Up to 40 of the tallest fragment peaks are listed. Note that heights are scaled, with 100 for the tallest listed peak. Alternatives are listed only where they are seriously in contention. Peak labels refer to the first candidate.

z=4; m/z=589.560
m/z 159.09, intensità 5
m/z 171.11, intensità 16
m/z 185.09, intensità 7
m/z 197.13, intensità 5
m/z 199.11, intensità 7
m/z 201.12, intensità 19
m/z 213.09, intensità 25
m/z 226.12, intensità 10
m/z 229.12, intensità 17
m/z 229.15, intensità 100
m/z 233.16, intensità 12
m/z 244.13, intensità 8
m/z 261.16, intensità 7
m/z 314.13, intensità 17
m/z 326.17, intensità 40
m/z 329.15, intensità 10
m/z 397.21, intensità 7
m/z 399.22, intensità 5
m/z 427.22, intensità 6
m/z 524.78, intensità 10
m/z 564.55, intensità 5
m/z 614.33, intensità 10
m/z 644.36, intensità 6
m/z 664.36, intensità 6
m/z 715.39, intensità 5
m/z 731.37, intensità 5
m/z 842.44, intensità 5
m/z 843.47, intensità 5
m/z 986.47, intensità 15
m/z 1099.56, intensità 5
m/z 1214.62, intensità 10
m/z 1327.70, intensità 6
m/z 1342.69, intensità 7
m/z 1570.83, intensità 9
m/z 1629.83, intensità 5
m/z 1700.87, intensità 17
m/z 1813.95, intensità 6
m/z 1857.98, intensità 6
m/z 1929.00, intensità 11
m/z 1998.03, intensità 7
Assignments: y(2) +PL (229.15) | y(6) (715.39) | y(7) +K (843.47) | y(11) (1214.62) | y(12)²⁺ +L (664.36) | y(14) +DK (1570.83) | y(17) +SSI (1857.98) | y(18) +A (1929.00) | b(2) +TP (199.11) | b(3) +D (314.13) | b(4) +L (427.22) | b(13) (1327.70) | a(2) (171.11) | a(4) (399.22) | int PD-CO (185.09) | int SI (201.12) | int PD (213.09) | int DL (229.12) | int DK (244.13) | int PDL (326.17) | int PDLA (397.21) | W immonium (159.09)
Assignment: TPDLASSIDKLGENAKKN(deam)GWPL
Reliability: 0.95
PTMs: deamidation on N18; Theoretical neutral mass: 2354.2118 Da; Bonds covered: 11 of 21; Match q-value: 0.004; Taxon: Caenorhabditis elegans; Neutral mass: 2354.211 Da; Order not shown by the fragments: T1-P2, S6-I8, D9-K10, G12-E13, N14-A15, K17-W20, P21-L22

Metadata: The sample was prepared from Caenorhabditis elegans. Experimental condition: strain: syp-4::ha(ie29); gfp::cosa-1(meIs8); genotype: HA-tagged SYP-4, GFP-tagged COSA-1; material: meiotic nuclei from germline; time: young adult (48 hours after L1); medium: peptone-enriched nematode growth medium with E. coli OP50; treatment: bait: anti-HA antibody (SYP-4::HA); extract: anti-HA immunoprecipitation, in-gel digestion. The proteins underwent chymotrypsin digestion.